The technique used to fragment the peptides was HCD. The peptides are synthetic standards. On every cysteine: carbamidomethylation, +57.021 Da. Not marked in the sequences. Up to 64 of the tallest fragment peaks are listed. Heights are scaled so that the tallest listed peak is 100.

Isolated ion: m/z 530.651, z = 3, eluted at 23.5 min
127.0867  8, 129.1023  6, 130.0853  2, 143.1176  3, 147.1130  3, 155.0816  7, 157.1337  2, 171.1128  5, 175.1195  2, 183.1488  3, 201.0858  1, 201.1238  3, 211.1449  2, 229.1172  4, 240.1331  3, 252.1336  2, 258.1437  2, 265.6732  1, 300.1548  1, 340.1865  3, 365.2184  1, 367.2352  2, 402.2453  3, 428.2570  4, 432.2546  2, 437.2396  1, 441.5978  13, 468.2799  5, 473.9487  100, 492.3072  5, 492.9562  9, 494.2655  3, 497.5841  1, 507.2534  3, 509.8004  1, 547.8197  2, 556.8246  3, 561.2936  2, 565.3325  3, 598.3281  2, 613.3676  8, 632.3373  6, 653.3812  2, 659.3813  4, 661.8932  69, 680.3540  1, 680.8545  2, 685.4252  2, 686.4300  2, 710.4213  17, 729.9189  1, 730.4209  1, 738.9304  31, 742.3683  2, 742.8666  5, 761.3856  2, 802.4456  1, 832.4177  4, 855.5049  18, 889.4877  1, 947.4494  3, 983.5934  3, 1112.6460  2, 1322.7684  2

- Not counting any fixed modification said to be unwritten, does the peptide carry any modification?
  Modifications to report: none.

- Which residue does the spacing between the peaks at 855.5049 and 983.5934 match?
  The observed gap, 128.0885, agrees with the residue mass of lysine (K), 128.0950.

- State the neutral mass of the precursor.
  A neutral mass of 1588.931 Da follows from (m/z − 1.00728) × 3.

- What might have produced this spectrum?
  IGPPLEKPVEKVQR - secure, 99%

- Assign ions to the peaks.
  y1 175.1195
y3 402.2453
y4++ 265.6732
y5 659.3813
y7 855.5049
y7++ 428.2570
y8 983.5934
y8++ 492.3072
y9 1112.6460
y9++ 556.8246
y10++ 613.3676
y11 1322.7684
y11++ 661.8932
y11+++ 441.5978
y12++ 710.4213
y12+++ 473.9487
y13++ 738.9304
y13+++ 492.9562
b2 171.1128
b4 365.2184
y9-H2O++ 547.8197
y11-NH3++ 653.3812
y13-H2O++ 729.9189
y13-NH3++ 730.4209
a2 143.1176
GP-CO internal 127.0867
GP internal 155.0816
PL-CO internal 183.1488
VE-CO internal 201.1238
PL internal 211.1449
VE internal 229.1172
EK-H2O internal 240.1331
GPP internal 252.1336
EK internal 258.1437
PLE internal 340.1865
PPLE internal 437.2396
PLEK internal 468.2799
PPLEK internal 565.3325